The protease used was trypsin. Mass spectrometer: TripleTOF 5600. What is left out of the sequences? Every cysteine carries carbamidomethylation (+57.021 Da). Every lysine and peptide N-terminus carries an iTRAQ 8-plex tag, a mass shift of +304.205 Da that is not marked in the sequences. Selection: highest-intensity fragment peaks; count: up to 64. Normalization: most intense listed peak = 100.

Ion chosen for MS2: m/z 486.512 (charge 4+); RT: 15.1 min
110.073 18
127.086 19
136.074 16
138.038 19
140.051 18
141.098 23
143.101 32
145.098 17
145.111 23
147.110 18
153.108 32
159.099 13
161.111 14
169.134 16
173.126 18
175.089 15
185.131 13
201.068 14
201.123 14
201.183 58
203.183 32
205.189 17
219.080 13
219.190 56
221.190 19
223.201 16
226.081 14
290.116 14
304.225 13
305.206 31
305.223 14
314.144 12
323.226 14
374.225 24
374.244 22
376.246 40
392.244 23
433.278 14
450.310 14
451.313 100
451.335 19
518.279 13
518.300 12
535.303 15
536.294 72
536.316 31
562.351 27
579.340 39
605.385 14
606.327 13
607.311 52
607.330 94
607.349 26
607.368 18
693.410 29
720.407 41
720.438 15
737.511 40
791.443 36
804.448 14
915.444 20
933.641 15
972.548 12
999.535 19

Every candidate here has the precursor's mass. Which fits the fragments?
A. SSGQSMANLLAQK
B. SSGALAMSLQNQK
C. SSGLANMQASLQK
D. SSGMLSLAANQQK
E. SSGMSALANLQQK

Option B: SSGALAMSLQNQK. The number of matched b and y ions is 3 for A, 7 for B, 4 for C, 3 for D and 3 for E.

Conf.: 0.99
Marked peaks: int AMS at 290.12, b1 at 392.24, y1 at 451.31, b3-18 at 518.28, b3 at 536.29, y2-17 at 562.35, b4 at 607.33, y3 at 693.41, b5 at 720.41, b6 at 791.44, y4-17 at 804.45